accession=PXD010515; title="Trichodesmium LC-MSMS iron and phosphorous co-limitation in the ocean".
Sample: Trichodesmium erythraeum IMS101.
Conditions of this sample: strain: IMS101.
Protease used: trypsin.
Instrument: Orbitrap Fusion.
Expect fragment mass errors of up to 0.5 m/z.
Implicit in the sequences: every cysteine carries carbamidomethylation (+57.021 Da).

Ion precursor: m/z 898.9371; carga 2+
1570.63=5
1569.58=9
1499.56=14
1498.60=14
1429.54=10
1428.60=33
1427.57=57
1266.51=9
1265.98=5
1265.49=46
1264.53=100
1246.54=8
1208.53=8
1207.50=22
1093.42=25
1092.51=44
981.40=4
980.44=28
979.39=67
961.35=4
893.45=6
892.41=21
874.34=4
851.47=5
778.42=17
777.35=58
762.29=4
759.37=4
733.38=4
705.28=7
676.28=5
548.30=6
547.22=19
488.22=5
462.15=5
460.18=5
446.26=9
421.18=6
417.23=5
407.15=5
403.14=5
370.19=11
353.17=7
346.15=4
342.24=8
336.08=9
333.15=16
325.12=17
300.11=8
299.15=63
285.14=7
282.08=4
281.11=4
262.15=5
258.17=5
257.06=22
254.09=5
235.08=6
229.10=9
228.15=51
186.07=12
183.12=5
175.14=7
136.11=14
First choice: INAAYGDISDTETLASR, very strong
Modifications: none
Formula: C75H121N21O30
Calculated monoisotopic mass: 1795.8588 Da
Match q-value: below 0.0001
Protein's organism: Trichodesmium erythraeum
Peak annotations: 175.14 y1 | 262.15 y2 | 333.15 y3 | 446.26 y4 | 547.22 y5 | 676.28 y6 | 777.35 y7 | 892.41 y8 | 979.39 y9 | 1092.51 y10 | 1207.50 y11 | 1264.53 y12 | 1427.57 y13 | 1498.60 y14 | 1569.58 y15 | 228.15 b2 | 299.15 b3 | 370.19 b4 | 705.28 b7 | 759.37 y7-H2O | 874.34 y8-H2O | 961.35 y9-H2O | 1246.54 y12-H2O | 281.11 b3-H2O | 353.17 b4-NH3 | 342.24 a4 | 136.11 immonium Y | 548.30 y5 iso1 | 778.42 y7 iso1 | 893.45 y8 iso1 | 980.44 y9 iso1 | 1093.42 y10 iso1 | 1208.53 y11 iso1 | 1265.49 y12 iso1 | 1428.60 y13 iso1 | 1499.56 y14 iso1 | 1570.63 y15 iso1